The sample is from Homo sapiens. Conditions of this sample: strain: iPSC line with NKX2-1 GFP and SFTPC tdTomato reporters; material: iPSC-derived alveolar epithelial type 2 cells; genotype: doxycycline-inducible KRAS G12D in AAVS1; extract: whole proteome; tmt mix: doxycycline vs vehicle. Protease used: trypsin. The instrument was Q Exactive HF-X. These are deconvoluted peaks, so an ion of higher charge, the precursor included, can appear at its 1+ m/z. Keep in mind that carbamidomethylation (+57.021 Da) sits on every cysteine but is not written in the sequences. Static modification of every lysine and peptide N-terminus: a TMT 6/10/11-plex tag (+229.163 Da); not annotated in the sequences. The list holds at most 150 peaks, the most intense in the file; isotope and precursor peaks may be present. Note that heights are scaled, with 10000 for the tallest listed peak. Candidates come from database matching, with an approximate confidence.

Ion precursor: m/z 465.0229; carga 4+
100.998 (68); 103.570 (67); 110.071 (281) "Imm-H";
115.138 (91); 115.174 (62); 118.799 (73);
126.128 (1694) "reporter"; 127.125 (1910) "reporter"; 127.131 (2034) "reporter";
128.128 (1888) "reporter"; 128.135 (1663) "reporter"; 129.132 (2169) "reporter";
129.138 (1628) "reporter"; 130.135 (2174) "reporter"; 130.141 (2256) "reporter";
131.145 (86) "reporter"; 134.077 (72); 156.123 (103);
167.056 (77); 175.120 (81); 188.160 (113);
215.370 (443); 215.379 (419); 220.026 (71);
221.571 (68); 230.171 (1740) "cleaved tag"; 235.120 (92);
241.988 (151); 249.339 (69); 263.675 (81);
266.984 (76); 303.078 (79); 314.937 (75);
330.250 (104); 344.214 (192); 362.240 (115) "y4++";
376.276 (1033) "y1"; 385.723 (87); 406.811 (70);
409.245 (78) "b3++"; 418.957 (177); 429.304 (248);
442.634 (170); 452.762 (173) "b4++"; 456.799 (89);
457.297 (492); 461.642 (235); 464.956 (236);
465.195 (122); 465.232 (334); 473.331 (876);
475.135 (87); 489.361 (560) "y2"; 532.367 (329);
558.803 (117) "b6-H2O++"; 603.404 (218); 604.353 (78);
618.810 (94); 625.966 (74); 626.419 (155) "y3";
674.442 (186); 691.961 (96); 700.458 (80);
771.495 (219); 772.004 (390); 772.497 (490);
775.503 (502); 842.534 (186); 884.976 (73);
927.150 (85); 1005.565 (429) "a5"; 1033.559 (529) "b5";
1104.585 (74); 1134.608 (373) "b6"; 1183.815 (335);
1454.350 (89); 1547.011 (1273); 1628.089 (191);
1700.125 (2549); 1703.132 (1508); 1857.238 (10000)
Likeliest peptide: KDDSETPHLK (0.90)
Modifications: only the fixed ones | Chemical formula: C73[13C]12H140N17[15N]3O25 | Calculated monoisotopic mass: 1856.0612 Da | Mass error: +0.7 ppm | Backbone bonds with an ion: 7 of 9 | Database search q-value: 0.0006 | Measured neutral mass: 1856.062 Da